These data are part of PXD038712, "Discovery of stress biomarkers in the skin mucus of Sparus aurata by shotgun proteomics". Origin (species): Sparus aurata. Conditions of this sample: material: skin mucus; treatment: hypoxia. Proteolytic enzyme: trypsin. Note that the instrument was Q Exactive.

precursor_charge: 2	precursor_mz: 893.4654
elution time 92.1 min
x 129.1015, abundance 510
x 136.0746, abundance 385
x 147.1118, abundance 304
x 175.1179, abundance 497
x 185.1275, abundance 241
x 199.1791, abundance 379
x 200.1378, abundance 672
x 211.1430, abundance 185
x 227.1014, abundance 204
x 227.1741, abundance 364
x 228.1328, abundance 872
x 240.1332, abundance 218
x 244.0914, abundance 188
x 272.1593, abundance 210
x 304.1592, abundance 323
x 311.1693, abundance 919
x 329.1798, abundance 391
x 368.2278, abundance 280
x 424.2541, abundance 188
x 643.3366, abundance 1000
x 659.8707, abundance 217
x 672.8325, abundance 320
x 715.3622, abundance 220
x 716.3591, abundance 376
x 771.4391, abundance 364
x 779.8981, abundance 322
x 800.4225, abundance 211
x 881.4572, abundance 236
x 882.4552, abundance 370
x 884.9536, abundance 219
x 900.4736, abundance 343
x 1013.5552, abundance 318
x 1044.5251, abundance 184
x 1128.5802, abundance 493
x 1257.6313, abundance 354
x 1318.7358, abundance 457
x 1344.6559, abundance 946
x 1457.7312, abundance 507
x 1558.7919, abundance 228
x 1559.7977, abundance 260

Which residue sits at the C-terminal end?
Arginine (R).

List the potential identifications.
NLTLSEDLEKPLEER
Confidence: 99%

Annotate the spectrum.
y1 at 175.12 | y2 at 304.16 | y5 at 643.34 | y7 at 900.47 | y8 at 1013.56 | y9 at 1128.58 | y10 at 1257.63 | y11 at 1344.66 | y11^2+ at 672.83 | y12 at 1457.73 | y13 at 1558.79 | y13^2+ at 779.90 | b2 at 228.13 | b3 at 329.18 | y7-H2O at 882.46 | b3-H2O at 311.17 | b4-H2O at 424.25 | a2 at 200.14 | precursor-NH3^2+ at 884.95 | int PL at 211.14 | y13 isotope at 1559.80

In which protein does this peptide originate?
Eukaryotic translation initiation factor 5 (EIF5, A0A671WK97), residues 255 to 269.

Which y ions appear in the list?
y1, y2, y5, y7, y8, y9, y10, y11, y12 and y13.

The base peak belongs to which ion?
Peak at m/z 643.3366, assigned y5: the last 5 residues (PLEER), charge 1+.

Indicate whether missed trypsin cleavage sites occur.
None were missed.